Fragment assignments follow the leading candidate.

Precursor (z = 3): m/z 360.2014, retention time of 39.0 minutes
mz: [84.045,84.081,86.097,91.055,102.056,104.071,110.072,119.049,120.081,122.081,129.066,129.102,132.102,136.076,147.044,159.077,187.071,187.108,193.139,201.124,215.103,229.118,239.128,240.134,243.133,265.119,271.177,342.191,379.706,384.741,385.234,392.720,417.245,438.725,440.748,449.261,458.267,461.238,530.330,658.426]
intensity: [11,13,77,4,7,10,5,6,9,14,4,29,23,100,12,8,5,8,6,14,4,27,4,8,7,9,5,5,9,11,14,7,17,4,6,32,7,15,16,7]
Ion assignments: 132.102: y1 +L, 417.245: y3 +ER, 530.330: y4 +I, 658.426: y5 +K, 458.267: y7^2 +EQ, 271.177: y2-NH3, 384.741: y6-H2O^2, 385.234: y6-NH3^2, 449.261: y7-H2O^2, 265.119: a2, 243.133: internal IE, 84.045: imm(E-H2O), 84.081: imm(K-NH3), 86.097: imm(L/I), 102.056: imm(E), 136.076: imm(Y)
Ranking:
  YEQKIERL (confidence 99%)
PTMs: none | Chemical formula: C48H79N13O15 | Calculated mass: 1077.5819 Da | Precursor error: +0.5 ppm | Explained intensity: 61% | Backbone bonds with an ion: 5 of 7 | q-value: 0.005 | Source protein: Nesprin-2 (SYNE2, Q8WXH0) | Protein positions: 1022-1029 | Protein's organism: Homo sapiens | Observed mass: 1077.582 Da | Residues whose order the peaks leave open: E2-Q3, E6-R7

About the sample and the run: The sample material stems from Homo sapiens. Take into account that no protease digestion was applied to these peptides. Instrument: Q Exactive (fragmentation by HCD).